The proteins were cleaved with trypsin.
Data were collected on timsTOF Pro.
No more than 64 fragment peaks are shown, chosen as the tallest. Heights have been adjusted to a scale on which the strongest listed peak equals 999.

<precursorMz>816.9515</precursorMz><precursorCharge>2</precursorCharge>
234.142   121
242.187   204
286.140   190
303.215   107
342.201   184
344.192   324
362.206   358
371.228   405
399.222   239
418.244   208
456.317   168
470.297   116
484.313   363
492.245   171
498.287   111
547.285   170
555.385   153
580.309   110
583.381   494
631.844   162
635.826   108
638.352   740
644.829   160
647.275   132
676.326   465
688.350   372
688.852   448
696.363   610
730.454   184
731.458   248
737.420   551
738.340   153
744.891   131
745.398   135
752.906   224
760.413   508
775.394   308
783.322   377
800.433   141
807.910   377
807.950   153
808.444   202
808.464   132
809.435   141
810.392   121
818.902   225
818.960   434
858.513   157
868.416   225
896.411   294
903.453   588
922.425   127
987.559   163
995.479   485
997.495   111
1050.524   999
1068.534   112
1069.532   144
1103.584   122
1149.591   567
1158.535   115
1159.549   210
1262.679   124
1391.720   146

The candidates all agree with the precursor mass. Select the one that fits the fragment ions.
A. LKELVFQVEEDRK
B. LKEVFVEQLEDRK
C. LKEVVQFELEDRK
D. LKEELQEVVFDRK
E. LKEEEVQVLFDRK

A, peptide LKELVFQVEEDRK. Matched b and y ions per candidate: 19 for A, 11 for B, 11 for C, 9 for D and 9 for E.

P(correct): 99%
Labelled peaks:
303.22,y2
418.24,y3
547.29,y4
676.33,y5
775.39,y6
903.45,y7
1050.52,y8
1149.59,y9
1262.68,y10
631.84,y10++
1391.72,y11
696.36,y11++
760.41,y12++
242.19,b2
371.23,b3
484.31,b4
583.38,b5
730.45,b6
858.51,b7
456.32,a4
555.39,a5
807.95,parent-H2O++
808.44,parent-NH3++
342.20,int. ELV
470.30,int. KELV